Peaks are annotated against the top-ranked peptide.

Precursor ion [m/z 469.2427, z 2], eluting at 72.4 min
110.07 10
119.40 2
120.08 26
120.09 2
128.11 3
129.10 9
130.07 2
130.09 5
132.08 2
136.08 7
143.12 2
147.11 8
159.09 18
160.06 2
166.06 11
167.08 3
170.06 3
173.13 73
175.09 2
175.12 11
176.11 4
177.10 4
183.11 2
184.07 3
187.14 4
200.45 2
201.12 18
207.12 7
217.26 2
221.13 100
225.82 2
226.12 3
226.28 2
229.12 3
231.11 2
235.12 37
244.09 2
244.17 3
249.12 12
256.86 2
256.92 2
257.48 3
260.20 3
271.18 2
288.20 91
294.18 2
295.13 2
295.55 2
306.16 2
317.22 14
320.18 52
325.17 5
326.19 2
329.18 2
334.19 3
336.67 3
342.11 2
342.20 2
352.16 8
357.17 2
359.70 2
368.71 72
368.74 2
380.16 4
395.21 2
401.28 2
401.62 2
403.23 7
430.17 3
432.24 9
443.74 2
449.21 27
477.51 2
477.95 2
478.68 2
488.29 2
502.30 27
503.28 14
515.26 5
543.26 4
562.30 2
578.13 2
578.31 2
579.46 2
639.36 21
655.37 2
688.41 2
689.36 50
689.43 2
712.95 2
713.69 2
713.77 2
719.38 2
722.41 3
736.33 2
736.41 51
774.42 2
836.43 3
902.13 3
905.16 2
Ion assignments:
- 147.11: y1
- 260.20: y2
- 317.22: y3
- 432.24: y4
- 503.28: y5
- 689.36: y6
- 836.43: y7
- 249.12: b2
- 129.10: y1-H2O
- 130.09: y1-NH3
- 336.67: y6-NH3++
- 231.11: b2-H2O
- 221.13: a2
- 244.09: ADG internal
- 357.17: ADGL internal
- 430.17: WADG internal
- 120.08: imm F
- 159.09: imm W
Leading candidate: TFWADGLK
Match probability: 0.99
Modifications: none
Elemental formula: C45H64N10O12
Error: +0.4 ppm
Backbone bonds with an ion: 7 of 7
From protein: Translationally-controlled tumor protein homolog (A0A0F7SIL0)
Species: Phaffia rhodozyma
Specificity: one end was not made by the enzyme
Order not shown by the fragments: none

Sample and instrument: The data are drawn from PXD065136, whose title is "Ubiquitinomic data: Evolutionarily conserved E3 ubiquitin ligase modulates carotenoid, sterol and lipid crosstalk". The specimen is from Phaffia rhodozyma. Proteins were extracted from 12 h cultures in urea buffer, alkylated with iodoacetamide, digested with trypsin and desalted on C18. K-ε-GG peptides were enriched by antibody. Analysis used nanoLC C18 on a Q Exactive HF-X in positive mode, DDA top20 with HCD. Experimental condition: strain: CBS 6938; genotype: wild type; material: cells; time: 12 h culture; extract: K-ε-GG ubiquitin remnant peptide enrichment. Protein cleavage by trypsin. Recorded with HCD fragmentation (instrument: Q Exactive HF-X).